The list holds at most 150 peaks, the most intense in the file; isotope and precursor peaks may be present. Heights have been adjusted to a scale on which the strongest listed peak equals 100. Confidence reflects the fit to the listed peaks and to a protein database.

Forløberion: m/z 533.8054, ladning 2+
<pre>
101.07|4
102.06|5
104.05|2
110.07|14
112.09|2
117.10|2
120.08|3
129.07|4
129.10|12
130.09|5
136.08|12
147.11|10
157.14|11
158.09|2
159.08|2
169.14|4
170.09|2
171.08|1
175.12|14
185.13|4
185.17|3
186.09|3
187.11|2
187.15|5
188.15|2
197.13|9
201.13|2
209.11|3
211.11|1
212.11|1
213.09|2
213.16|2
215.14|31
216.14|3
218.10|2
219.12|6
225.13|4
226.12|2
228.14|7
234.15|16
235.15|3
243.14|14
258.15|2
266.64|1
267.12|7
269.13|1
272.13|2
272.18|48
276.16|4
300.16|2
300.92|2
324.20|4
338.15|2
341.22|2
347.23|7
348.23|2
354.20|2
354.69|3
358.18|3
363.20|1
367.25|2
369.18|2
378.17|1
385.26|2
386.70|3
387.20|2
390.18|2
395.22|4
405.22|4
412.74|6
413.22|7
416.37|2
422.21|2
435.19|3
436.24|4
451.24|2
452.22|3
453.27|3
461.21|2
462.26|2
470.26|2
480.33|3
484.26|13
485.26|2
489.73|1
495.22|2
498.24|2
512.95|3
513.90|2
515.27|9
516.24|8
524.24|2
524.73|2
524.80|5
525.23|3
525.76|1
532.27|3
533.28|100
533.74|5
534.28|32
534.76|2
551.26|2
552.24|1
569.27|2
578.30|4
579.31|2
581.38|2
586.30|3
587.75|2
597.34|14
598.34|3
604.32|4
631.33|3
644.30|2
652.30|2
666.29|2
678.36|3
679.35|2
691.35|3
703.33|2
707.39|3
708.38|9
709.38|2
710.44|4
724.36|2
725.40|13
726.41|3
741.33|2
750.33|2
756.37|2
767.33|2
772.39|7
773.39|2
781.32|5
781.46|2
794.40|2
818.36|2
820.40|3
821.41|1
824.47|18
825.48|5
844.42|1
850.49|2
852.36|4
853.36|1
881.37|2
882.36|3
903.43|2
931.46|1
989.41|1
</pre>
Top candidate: EIVQIAHEK
Conf.: almost certain, 99%
Modifications: none
Error: +13.5 ppm
Explained intensity: 29%
Backbone bonds with an ion: 7 of 8
Observed mass: 1065.596 Da
Peaks accounted for:
a2: 215.14
y7: 824.47
b2: 243.14
y5: 597.34
immonium H: 110.07
y4: 484.26
y6: 725.40
y1-H2O: 129.10
y1: 147.11
y6-NH3: 708.38
y3: 413.22
y7^2: 412.74
precursor-H2O^2: 524.80
y1-NH3: 130.09
a1: 102.06
b2-H2O: 225.13
immonium Q: 101.07
b3-H2O: 324.20
y2: 276.16
y6-H2O: 707.39
y6 isotope: 726.41
y6-NH3^2: 354.69
y5 isotope: 598.34
y2-H2O: 258.15
y6-H2O^2: 354.20
y6-NH3 isotope: 709.38
y4 isotope: 485.26
int. AHE: 338.15
int. IAHE: 451.24
b4: 470.26
int. IVQ: 341.22
y6^2: 363.20

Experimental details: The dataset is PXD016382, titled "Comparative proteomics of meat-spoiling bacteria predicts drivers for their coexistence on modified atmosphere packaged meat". Proteolysis was carried out with trypsin. The instrument was Q Exactive HF-X, and the fragmentation method was HCD.